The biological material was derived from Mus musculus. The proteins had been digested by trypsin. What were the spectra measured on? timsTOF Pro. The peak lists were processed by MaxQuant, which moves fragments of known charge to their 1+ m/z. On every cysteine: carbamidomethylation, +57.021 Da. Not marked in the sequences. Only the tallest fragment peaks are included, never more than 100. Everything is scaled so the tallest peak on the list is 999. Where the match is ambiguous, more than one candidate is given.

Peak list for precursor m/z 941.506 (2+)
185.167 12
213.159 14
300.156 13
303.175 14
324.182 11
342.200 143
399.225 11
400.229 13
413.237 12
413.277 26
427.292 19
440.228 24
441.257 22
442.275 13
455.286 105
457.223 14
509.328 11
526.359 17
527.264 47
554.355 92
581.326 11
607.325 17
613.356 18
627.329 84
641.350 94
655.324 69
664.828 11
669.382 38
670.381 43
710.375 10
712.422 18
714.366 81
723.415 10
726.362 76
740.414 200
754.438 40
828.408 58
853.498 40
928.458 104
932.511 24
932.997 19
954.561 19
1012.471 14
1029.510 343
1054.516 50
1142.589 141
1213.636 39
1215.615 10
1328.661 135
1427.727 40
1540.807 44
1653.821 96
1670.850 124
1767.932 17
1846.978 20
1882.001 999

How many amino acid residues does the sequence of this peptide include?
It has 17 residues.

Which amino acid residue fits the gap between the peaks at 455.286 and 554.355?
The gap is 99.069, which matches valine (V), residue mass 99.068.

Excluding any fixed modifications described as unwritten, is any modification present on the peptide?
No, nothing to report.

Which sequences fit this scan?
IVEIVDAITTTAQSHQR
Assignment confidence: 99%
Close rivals: nothing close

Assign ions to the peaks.
  185.17 a2
  213.16 b2
  300.16 int(DAI)
  303.18 y2
  342.20 b3
  399.23 int(IVDA)
  427.29 a4
  440.23 y3
  455.29 b4
  526.36 a5
  527.26 y4
  554.36 b5
  607.33 y11++
  655.32 y5
  664.83 y12++
  669.38 b6
  712.42 a7
  714.37 y13++
  726.36 y6
  740.41 b7
  853.50 b8
  928.46 y8
  932.51 p-H2O++
  933.00 p-NH3++
  954.56 b9
  1012.47 y9-NH3
  1029.51 y9
  1142.59 y10
  1213.64 y11
  1328.66 y12
  1427.73 y13
  1540.81 y14
  1882.00 p